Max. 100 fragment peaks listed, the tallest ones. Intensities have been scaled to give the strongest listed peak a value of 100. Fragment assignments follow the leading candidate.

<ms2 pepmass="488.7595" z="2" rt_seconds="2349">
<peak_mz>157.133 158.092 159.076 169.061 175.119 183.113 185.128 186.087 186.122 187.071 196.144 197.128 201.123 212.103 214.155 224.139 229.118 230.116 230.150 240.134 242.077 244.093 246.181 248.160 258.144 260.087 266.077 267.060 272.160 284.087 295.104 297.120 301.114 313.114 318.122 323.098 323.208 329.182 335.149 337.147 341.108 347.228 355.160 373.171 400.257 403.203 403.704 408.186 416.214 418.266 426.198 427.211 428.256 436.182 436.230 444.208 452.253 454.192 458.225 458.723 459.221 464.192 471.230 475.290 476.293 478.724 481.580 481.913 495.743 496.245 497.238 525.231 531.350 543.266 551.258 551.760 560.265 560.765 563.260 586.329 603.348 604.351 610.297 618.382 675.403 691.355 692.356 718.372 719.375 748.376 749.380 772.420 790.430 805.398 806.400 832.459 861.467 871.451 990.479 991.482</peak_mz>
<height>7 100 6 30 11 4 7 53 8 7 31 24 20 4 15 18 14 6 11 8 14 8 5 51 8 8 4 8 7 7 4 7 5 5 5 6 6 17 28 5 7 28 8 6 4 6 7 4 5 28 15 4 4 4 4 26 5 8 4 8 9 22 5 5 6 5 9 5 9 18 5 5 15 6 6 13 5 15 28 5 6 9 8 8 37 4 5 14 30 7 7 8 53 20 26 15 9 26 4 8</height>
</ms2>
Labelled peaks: 158.09 [a2], 169.06 [b2-NH3], 186.09 [b2], 230.15 [y2-H2O], 240.13 [internal GSL-H2O], 242.08 [internal DGS-H2O], 244.09 [internal ADG], 248.16 [y2], 258.14 [internal GSL], 260.09 [internal DGS], 272.16 [internal SLA], 284.09 [b3-NH3], 301.11 [b3], 329.18 [internal GSLA], 341.11 [b4-NH3], 347.23 [y3], 373.17 [internal DGSL], 400.26 [y4-H2O], 418.27 [y4], 531.35 [y5], 618.38 [y6], 675.40 [y7], 772.42 [y8-H2O], 790.43 [y8], 861.47 [y9]
Peptide: NADGSLAVTK picked at isotope +1
How sure: 0.90
Mods: none | Calculated monoisotopic mass: 974.5033 Da | Precursor neutral mass: 975.504 Da (M+1 peak) | Stretches of unproven order: T9-K10
Probably co-isolated: QLVEGQGGKVEC[Carbamidomethyl]R/3 at m/z 487.25, with 175.12 [y1], 335.15 [y2], 464.19 [y3], 563.26 [y4], 691.36 [y5], 748.38 [y6], 805.40 [y7], 990.48 [y9]

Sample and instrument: The study covers Alteromonas macleodii and Ruegeria pomeroyi DSS-3. Conditions of this sample: strain: DSS-3; material: cells; medium: acetate. Protease used: trypsin. MS used: Orbitrap Fusion.